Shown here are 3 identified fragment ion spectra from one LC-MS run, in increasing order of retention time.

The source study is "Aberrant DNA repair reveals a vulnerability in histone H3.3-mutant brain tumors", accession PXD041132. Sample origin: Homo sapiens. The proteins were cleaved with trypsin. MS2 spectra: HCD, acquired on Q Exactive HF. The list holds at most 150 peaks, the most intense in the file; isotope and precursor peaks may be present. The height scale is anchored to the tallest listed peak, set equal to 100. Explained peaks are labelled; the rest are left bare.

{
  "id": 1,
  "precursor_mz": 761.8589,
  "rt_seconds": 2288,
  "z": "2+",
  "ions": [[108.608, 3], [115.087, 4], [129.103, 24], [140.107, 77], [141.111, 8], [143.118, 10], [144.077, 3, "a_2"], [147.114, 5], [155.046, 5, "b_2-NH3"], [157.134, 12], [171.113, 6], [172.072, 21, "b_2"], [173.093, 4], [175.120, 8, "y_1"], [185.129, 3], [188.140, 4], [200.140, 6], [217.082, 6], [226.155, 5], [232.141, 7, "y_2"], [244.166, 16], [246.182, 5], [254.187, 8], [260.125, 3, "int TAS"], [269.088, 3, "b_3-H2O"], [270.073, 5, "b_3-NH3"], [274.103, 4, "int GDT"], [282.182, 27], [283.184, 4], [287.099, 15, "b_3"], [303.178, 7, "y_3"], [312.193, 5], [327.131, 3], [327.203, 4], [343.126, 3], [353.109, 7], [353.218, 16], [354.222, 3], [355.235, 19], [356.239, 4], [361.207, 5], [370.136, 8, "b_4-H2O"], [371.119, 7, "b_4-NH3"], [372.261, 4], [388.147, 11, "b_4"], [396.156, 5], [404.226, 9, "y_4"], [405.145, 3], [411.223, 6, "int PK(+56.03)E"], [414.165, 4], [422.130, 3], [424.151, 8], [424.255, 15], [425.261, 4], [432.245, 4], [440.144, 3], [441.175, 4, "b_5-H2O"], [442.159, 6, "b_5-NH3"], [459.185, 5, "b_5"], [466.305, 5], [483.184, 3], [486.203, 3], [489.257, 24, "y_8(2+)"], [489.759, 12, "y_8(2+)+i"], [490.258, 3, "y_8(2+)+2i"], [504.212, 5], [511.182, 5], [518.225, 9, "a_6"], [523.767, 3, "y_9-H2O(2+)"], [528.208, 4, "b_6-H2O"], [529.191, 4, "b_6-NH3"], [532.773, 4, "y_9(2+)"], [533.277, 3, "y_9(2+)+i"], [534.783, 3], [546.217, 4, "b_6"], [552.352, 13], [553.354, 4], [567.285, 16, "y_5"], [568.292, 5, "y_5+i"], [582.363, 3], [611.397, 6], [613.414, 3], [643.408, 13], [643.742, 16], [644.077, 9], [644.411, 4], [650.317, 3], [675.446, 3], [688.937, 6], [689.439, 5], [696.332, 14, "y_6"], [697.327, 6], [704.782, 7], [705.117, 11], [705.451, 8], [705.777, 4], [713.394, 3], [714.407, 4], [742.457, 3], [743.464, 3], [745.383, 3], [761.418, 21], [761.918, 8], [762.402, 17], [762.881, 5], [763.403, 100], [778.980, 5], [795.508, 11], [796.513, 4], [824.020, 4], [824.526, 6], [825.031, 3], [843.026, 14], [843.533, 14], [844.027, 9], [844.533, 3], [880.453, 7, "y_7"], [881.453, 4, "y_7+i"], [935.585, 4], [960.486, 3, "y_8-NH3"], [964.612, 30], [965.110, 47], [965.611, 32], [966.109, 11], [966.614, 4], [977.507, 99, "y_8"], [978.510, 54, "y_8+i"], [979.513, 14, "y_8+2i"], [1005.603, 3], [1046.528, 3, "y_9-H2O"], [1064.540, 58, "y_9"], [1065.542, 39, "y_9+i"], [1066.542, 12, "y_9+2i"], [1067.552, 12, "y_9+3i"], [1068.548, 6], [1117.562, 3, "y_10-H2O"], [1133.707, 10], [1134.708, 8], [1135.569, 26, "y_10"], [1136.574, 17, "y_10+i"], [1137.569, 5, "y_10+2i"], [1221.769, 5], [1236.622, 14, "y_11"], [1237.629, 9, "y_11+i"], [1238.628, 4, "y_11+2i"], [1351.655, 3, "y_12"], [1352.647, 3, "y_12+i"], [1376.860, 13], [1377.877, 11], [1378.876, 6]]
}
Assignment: NGDTASPK(+56.03)EYTAGR
Estimated probability: 90%
Modified residues: propionylation on K8; Species: Homo sapiens; Order not shown by the fragments: N1-G2

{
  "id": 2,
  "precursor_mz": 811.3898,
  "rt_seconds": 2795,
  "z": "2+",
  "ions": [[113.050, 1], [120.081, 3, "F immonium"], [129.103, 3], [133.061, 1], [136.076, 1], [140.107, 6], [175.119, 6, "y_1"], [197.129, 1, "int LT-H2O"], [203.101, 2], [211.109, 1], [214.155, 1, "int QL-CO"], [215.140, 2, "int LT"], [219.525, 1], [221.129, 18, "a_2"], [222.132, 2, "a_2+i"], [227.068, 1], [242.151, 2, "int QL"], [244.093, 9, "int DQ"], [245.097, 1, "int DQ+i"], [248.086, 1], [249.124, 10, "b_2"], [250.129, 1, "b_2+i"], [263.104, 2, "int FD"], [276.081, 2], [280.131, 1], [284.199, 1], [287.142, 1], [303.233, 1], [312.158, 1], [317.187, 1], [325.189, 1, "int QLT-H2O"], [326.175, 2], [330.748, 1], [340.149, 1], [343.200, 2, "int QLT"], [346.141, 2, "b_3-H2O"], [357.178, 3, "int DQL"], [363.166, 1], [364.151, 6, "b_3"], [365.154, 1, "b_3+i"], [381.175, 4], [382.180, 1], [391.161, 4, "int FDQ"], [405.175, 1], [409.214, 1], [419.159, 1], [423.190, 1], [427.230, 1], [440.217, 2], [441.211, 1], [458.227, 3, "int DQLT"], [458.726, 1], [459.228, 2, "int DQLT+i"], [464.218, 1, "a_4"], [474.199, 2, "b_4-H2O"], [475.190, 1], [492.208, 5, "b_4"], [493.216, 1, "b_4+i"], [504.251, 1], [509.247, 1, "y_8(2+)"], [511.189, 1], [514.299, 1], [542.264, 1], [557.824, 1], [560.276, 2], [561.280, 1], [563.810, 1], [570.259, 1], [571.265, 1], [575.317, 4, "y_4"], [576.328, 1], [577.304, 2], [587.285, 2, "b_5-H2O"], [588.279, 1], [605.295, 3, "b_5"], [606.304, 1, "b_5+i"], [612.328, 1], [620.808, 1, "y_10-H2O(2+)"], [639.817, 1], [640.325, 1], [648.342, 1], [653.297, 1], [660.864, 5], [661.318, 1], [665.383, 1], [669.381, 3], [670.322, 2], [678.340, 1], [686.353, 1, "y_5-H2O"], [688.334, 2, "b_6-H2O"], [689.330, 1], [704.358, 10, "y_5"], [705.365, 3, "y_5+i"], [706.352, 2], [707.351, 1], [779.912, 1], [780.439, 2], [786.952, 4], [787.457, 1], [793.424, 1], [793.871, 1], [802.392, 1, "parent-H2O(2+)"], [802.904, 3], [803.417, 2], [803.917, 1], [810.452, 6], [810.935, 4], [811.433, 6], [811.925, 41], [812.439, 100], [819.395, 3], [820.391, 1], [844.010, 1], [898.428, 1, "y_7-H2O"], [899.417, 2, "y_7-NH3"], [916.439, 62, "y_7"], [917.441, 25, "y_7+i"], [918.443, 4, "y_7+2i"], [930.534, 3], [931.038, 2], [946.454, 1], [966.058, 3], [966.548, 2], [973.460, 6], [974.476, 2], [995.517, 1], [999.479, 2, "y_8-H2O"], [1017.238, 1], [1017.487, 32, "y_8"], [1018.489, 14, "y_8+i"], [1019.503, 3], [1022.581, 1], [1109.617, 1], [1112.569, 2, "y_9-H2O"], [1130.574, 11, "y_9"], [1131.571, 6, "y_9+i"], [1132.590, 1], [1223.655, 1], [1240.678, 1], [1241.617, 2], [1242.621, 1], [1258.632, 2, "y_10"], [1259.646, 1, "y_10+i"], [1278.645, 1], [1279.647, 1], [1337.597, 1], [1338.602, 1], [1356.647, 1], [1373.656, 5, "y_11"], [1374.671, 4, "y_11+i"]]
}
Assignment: TFDQLTPDESK(+56.03)ER
Estimated probability: 90%
Modified residues: propionylation on K11; Species: Homo sapiens; Order not shown by the fragments: T1-F2, P7-D8, S10-E12

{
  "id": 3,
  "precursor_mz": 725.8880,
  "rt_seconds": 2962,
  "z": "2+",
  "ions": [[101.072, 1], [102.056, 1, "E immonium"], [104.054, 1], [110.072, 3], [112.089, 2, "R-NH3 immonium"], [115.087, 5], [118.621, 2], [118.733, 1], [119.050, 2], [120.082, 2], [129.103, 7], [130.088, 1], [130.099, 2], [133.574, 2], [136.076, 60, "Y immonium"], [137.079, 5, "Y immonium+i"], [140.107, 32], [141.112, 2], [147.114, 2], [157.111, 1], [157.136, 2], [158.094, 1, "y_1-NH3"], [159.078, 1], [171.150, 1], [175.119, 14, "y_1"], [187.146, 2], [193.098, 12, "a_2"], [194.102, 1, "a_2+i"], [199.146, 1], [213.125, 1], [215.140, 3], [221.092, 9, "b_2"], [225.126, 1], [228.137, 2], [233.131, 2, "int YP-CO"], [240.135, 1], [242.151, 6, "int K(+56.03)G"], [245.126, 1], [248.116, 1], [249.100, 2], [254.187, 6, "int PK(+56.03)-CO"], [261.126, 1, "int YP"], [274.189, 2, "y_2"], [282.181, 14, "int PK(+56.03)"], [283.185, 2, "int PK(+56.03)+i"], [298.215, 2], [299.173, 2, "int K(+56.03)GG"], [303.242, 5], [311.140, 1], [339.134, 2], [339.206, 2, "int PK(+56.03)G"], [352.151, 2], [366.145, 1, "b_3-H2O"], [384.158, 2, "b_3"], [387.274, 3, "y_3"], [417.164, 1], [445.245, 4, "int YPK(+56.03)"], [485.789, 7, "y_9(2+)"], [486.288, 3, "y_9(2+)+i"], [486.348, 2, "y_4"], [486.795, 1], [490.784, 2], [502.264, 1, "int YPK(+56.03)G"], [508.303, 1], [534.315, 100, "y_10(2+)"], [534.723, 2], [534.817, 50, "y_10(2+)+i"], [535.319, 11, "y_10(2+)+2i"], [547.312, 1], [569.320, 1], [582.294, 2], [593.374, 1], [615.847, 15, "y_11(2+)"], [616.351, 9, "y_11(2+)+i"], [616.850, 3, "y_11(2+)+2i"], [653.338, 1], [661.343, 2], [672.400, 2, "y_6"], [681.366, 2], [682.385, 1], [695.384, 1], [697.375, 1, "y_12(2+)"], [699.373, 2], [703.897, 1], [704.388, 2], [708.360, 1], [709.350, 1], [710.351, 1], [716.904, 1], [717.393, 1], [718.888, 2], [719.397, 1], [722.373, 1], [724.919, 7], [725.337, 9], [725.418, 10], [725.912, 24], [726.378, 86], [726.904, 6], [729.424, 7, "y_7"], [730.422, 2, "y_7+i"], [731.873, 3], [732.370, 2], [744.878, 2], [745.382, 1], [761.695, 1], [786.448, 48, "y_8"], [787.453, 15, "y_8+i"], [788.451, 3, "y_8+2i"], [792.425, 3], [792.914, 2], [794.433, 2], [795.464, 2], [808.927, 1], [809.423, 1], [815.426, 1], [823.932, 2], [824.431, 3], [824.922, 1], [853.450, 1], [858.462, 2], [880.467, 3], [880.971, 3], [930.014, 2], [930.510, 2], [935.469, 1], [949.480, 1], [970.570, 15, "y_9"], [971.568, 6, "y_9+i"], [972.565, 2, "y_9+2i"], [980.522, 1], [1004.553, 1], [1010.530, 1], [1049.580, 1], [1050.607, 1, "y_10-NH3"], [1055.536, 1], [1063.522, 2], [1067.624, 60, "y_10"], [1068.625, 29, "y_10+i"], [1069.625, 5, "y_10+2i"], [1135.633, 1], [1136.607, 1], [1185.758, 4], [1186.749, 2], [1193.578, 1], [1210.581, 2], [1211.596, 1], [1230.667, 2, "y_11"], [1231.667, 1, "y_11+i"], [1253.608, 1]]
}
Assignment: GYYPK(+56.03)GGGEVIVR
Estimated probability: 90%
Modified residues: propionylation on K5; Species: Homo sapiens; Order not shown by the fragments: G8-E9